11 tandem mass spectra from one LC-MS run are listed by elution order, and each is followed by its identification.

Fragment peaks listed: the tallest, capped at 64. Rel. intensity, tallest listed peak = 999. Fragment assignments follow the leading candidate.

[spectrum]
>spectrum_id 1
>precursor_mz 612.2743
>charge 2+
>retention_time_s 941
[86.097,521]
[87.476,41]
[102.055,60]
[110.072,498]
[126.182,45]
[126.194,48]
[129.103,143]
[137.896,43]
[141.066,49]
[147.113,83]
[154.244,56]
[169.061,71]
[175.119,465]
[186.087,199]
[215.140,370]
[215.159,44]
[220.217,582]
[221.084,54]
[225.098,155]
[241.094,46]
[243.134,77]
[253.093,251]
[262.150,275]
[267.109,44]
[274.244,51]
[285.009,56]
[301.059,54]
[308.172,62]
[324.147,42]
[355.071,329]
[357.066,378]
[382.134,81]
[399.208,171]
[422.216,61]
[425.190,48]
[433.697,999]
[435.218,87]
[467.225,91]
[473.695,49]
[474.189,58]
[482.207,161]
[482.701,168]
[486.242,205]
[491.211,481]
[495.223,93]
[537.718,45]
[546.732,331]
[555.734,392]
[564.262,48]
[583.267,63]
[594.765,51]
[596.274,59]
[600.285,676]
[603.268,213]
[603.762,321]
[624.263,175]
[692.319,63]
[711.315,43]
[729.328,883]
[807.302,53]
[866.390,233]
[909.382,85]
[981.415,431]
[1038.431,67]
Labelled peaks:
  175.119 y1 +R
  262.150 y2 +S
  399.208 y3 +H
  486.242 y4 +S
  600.285 y5 +N
  729.328 y6 +E
  866.390 y7 +H
  433.697 y7++
  981.415 y8 +D
  491.211 y8++
  555.734 y9++ +E
  243.134 b2 +IE
  495.223 b4 +DH
  624.263 b5 +E
  711.315 y6-H2O
  482.207 y8-H2O++
  482.701 y8-NH3++
  546.732 y9-H2O++
  215.140 a2
  467.225 a4
  603.268 p-H2O++
  603.762 p-NH3++
  225.098 internal SH
  253.093 internal DH
  267.109 internal HE
  382.134 internal EDH
  86.097 L/I immonium
  102.055 E immonium
  110.072 H immonium
Sequence: IEDHENSHSR, secure, 99%
Monoisotopic mass: 1222.5327 Da
Error: +1.1 ppm
Matched intensity: 73%
Bond coverage: 9 of 9

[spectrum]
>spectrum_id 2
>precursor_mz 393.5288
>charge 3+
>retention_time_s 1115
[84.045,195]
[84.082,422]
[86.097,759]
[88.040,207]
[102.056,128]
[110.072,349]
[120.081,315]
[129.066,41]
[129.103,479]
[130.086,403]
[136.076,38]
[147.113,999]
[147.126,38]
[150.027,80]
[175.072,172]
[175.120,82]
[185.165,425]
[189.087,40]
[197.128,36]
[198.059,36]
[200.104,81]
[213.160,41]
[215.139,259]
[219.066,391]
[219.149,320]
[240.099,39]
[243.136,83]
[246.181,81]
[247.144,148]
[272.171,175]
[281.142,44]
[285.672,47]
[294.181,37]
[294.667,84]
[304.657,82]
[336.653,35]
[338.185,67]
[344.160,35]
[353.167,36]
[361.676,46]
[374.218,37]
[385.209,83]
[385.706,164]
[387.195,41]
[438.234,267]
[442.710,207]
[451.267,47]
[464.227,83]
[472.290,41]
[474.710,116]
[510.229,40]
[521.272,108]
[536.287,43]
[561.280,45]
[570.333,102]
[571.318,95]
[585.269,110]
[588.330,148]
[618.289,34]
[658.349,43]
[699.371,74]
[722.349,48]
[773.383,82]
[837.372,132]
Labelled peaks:
  147.113 y1 +K
  536.287 y4 +M[Oxidation]NK
  722.349 y6 +AD
  361.676 y6++
  837.372 y7 +D
  213.160 b2 +VL
  129.103 y1-H2O
  130.086 y1-NH3
  472.290 y4-CH4SO
  658.349 y6-CH4SO
  353.167 y6-NH3++
  773.383 y7-CH4SO
  474.710 y8-H2O++
  185.165 a2
  84.045 E-H2O immonium
  84.082 K-NH3 immonium
  86.097 L/I immonium
  88.040 D immonium
  102.056 E immonium
Sequence: VLEDADM[Oxidation]NKK, secure, 99%
Monoisotopic mass: 1177.5649 Da
Error: -0.3 ppm
Matched intensity: 49%
Bond coverage: 5 of 9

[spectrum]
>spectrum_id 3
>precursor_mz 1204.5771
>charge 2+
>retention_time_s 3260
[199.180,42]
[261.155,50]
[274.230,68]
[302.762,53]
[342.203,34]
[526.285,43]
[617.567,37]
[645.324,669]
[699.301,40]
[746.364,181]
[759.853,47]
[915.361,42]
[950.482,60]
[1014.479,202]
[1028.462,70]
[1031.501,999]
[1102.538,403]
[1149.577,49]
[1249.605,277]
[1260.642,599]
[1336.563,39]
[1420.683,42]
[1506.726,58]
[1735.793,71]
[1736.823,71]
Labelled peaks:
  261.155 y2 +NK
  645.324 y6
  746.364 y7 +T
  1031.501 y10 +PST
  1102.538 y11 +A
  1249.605 y12 +F
  1506.726 y15 +SGI
  1735.793 y18 +GGD
  342.203 b3 +IID
  1014.479 y10-NH3
  526.285 b5-H2O
  1028.462 b11-H2O
  199.180 a2
Sequence: IIDTTEGGDSGIFAPSTTPSAENK, probable, 90%
Monoisotopic mass: 2407.1391 Da
Error: +0.2 ppm
Matched intensity: 73%
Bond coverage: 9 of 23

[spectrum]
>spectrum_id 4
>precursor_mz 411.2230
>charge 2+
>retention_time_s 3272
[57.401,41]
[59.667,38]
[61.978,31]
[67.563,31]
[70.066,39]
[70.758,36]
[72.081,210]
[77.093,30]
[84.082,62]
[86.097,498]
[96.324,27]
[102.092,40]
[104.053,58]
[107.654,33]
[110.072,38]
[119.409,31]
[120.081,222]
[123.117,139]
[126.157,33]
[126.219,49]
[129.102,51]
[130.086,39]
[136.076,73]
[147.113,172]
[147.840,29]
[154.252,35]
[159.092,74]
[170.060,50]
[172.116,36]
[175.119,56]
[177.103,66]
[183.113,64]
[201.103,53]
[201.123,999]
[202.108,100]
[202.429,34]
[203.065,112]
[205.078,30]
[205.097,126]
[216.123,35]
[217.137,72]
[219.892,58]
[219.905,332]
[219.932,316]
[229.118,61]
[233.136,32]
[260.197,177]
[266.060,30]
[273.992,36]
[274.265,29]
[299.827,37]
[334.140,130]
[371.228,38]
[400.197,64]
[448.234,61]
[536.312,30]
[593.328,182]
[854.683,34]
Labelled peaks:
  147.113 y1 +K
  260.197 y2 +L
  536.312 y4 +FE
  593.328 y5 +G
  229.118 b2 +DL
  129.102 y1-H2O
  130.086 y1-NH3
  371.228 y3-H2O
  201.123 a2
  177.103 internal GF-CO
  205.097 internal GF
  334.140 internal GFE
  84.082 K-NH3 immonium
  86.097 L/I immonium
  120.081 F immonium
Sequence: DLGFELK, probable, 95%
Monoisotopic mass: 820.4331 Da
Error: -2.0 ppm
Matched intensity: 51%
Bond coverage: 4 of 6

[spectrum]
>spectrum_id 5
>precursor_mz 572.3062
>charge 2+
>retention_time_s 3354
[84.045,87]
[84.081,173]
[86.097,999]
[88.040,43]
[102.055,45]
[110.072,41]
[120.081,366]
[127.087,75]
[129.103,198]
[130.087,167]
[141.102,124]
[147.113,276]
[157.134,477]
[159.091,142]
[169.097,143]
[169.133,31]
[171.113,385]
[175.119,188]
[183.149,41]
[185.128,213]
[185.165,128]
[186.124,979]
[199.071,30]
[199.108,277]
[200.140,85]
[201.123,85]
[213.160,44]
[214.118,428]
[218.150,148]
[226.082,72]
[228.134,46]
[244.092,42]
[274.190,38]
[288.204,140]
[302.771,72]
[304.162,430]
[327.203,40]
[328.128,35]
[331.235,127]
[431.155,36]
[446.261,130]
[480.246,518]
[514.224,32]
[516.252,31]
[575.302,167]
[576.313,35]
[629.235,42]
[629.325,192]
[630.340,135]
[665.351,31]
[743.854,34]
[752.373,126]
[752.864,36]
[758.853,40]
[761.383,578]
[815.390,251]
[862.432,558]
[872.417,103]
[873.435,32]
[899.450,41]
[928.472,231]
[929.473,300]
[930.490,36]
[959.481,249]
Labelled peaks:
  147.113 y1 +K
  218.150 y2 +A
  331.235 y3 +L
  446.261 y4 +D
  575.302 y5 +E
  761.383 y6 +W
  862.432 y7 +T
  959.481 y8 +P
  480.246 y8++
  185.128 b2 +LA
  129.103 y1-H2O
  130.087 y1-NH3
  200.140 y2-H2O
  201.123 y2-NH3
  157.134 a2
  141.102 internal AP-CO
  169.097 internal AP
  171.113 internal PT-CO
  199.108 internal PT
  431.155 internal WED
  84.045 E-H2O immonium
  84.081 K-NH3 immonium
  86.097 L/I immonium
  88.040 D immonium
  102.055 E immonium
  159.091 W immonium
Sequence: LAPTWEDLAK, secure, 99%
Monoisotopic mass: 1142.5972 Da
Error: +0.6 ppm
Matched intensity: 56%
Bond coverage: 8 of 9

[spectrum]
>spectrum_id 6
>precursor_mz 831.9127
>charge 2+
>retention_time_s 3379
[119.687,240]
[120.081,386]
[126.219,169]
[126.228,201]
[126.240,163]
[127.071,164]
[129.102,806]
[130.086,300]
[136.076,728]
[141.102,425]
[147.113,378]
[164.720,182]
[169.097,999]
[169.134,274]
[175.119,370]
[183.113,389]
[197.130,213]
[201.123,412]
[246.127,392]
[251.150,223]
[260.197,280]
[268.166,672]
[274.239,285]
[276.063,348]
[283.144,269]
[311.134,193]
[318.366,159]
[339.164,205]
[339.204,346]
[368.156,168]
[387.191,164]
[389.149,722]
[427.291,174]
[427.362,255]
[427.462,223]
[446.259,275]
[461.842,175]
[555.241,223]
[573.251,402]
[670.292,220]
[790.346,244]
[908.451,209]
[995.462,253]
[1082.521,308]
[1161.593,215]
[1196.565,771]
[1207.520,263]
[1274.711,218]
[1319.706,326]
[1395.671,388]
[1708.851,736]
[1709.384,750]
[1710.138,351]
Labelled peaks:
  147.113 y1 +K
  908.451 y8
  1082.521 y10 +SS
  1196.565 y11 +N
  1395.671 y13 +AQ
  169.097 b2 +AP
  268.166 b3 +V
  339.204 b4 +A
  129.102 y1-H2O
  130.086 y1-NH3
  141.102 a2
Sequence: APVAQNSSAMLTDMVK, probable, 90%
Monoisotopic mass: 1661.8117 Da
Error: -0.5 ppm
Matched intensity: 31%
Bond coverage: 7 of 15

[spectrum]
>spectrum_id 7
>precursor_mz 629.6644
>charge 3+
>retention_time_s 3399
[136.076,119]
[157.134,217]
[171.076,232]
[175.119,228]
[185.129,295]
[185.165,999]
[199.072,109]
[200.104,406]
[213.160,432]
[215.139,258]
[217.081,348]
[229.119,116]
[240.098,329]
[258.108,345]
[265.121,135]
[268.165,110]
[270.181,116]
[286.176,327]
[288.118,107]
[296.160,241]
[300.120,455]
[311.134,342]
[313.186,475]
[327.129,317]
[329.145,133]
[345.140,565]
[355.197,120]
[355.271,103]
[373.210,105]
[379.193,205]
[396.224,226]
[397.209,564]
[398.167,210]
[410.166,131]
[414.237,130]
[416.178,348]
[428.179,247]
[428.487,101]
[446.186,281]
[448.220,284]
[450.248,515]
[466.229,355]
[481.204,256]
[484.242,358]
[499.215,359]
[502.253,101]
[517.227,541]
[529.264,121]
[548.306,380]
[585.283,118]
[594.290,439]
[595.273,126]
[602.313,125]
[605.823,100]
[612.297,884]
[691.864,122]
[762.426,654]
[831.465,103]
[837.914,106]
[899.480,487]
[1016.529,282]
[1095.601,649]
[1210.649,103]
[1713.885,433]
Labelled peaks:
  175.119 y1 +R
  762.426 y7
  899.480 y8 +H
  450.248 y8++
  1095.601 y10 +PV
  548.306 y10++
  1210.649 y11 +D
  605.823 y11++
  691.864 y13++ +TA
  837.914 y15++ +EY
  213.160 b2 +IV
  185.165 a2
  270.181 internal AVV
  288.118 internal TAD
  136.076 Y immonium
Sequence: IVEYTADPVHGFNAVVR, probable, 90%
Monoisotopic mass: 1885.9686 Da
Error: +1.4 ppm
Matched intensity: 28%
Bond coverage: 7 of 16

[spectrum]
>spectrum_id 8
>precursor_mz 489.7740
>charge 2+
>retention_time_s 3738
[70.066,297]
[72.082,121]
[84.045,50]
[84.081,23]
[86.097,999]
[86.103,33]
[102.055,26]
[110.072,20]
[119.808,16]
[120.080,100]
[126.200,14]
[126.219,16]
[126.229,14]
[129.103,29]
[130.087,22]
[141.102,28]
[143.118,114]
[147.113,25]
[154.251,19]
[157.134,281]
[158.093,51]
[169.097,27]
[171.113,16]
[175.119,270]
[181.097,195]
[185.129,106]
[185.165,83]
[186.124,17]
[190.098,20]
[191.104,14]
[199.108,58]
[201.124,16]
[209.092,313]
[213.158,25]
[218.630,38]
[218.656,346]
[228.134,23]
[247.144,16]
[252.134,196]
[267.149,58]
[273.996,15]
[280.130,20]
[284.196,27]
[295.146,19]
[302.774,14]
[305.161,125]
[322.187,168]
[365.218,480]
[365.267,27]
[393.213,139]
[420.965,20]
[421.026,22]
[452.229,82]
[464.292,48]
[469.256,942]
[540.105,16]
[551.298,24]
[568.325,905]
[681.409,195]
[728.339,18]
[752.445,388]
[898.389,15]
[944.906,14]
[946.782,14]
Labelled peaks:
  175.119 y1 +R
  322.187 y2 +F
  469.256 y3 +F
  568.325 y4 +V
  681.409 y5 +L
  752.445 y6 +A
  158.093 y1-NH3
  305.161 y2-NH3
  452.229 y3-NH3
  551.298 y4-NH3
  209.092 b2-H2O
  280.130 b3-H2O
  393.213 b4-H2O
  102.055 a1
  199.108 a2
  141.102 internal PA-CO
  157.134 internal AL-CO
  169.097 internal PA
  185.129 internal AL
  185.165 internal LV-CO
  213.158 internal LV
  247.144 internal VF
  267.149 internal FF-CO
  284.196 internal ALV
  295.146 internal FF
  70.066 P immonium
  72.082 V immonium
  84.045 E-H2O immonium
  86.097 L/I immonium
  120.080 F immonium
Sequence: EPALVFFR, secure, 99%
Monoisotopic mass: 977.5335 Da
Error: -0.0 ppm
Matched intensity: 76%
Bond coverage: 6 of 7

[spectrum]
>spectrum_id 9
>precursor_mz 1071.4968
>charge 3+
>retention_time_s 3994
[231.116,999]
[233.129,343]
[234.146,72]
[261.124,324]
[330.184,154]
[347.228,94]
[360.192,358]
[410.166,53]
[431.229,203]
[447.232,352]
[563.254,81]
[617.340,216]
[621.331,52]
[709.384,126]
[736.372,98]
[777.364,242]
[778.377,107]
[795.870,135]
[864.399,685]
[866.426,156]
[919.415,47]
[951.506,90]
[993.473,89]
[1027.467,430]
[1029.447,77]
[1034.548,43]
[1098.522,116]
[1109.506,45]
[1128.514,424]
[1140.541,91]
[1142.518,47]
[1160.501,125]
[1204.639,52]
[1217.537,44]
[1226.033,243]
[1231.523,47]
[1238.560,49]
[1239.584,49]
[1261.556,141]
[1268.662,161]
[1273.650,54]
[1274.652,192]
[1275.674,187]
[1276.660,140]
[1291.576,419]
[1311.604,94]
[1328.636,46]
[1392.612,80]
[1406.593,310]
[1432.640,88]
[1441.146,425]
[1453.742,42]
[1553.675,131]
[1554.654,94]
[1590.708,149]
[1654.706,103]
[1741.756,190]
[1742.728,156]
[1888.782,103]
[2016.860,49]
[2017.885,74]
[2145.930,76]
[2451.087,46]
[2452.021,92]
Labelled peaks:
  234.146 y2 +SK
  347.228 y3 +I
  709.384 y6 +NTF
  951.506 y8 +EL
  1268.662 y11 +GLM[Oxidation]
  1453.742 y13 +GQ
  1217.537 y23++
  621.331 b5
  866.426 b8 +GTS
  1109.506 b11 +GGE
  1238.560 b12 +E
  1034.548 y9-CH4SO
  1741.756 b17-H2O
  1742.728 b17-NH3
Sequence: IQEHIGTSGGEEGGEDYGQGLM[Oxidation]ELNTFISK, probable, 90%
Monoisotopic mass: 3211.4616 Da
Error: +2.2 ppm
Matched intensity: 12%
Bond coverage: 11 of 29

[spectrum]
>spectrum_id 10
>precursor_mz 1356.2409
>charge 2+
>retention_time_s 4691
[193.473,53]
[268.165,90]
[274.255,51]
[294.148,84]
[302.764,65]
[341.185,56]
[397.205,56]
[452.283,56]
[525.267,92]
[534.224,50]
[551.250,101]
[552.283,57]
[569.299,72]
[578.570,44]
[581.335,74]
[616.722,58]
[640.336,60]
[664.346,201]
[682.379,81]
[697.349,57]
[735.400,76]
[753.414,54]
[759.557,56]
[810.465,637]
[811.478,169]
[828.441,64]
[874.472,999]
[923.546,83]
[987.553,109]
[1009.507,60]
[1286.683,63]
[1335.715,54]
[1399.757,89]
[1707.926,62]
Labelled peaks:
  294.148 y2 +M[Oxidation]K
  551.250 y4 +QE
  874.472 y7 +PLL
  987.553 y8 +L
  1286.683 y11 +NNA
  1399.757 y12 +I
  828.441 b9
  534.224 y4-NH3
  268.165 b3-H2O
  452.283 b5-H2O
  682.379 b7-H2O
  753.414 b8-H2O
Sequence: ALTIATEAGLTNGVINNALPLLQEM[Oxidation]K, probable, 90%
Monoisotopic mass: 2710.4575 Da
Error: +3.6 ppm
Matched intensity: 46%
Bond coverage: 7 of 25

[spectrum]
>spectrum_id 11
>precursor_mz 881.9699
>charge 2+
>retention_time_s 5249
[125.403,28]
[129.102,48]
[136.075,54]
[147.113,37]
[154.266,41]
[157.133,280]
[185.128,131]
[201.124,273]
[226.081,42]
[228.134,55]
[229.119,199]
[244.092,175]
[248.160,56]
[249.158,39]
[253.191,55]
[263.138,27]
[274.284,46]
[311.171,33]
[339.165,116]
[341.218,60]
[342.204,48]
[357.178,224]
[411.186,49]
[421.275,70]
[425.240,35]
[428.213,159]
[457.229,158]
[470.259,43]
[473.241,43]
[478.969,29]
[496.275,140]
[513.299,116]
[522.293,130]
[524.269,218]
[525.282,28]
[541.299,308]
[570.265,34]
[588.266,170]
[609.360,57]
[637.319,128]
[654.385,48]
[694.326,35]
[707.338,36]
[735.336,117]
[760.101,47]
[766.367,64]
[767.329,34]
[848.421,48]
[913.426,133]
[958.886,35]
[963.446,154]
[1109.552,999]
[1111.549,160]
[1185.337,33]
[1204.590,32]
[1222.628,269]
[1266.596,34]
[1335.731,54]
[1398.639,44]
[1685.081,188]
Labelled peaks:
  147.113 y1 +K
  522.293 y4 +FLD
  637.319 y5 +D
  766.367 y6 +E
  913.426 y7 +F
  1109.552 y9 +PV
  1222.628 y10 +L
  1335.731 y11 +L
  185.128 b2 +AI
  428.213 b4 +EN
  541.299 b5 +L
  654.385 b6 +L
  129.102 y1-H2O
  411.186 b4-NH3
  524.269 b5-NH3
  157.133 a2
  201.124 internal LD-CO
  226.081 internal EN-H2O
  228.134 internal NL
  229.119 internal LD
  244.092 internal EN
  339.165 internal IEN-H2O
  341.218 internal NLL
  357.178 internal IEN
  470.259 internal IENL
  473.241 internal PVFE
  588.266 internal PVFED
  735.336 internal PVFEDF
Sequence: AIENLLPVFEDFLDK, secure, 99%
Monoisotopic mass: 1761.9189 Da
Error: +3.6 ppm
Matched intensity: 70%
Bond coverage: 9 of 14

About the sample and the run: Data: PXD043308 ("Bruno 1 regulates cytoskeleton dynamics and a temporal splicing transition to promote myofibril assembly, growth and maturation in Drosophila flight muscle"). Origin (species): Drosophila melanogaster. Sample details: material: flight muscle. Proteolytic enzyme: trypsin. The instrument was Q Exactive HF, and the fragmentation method was HCD.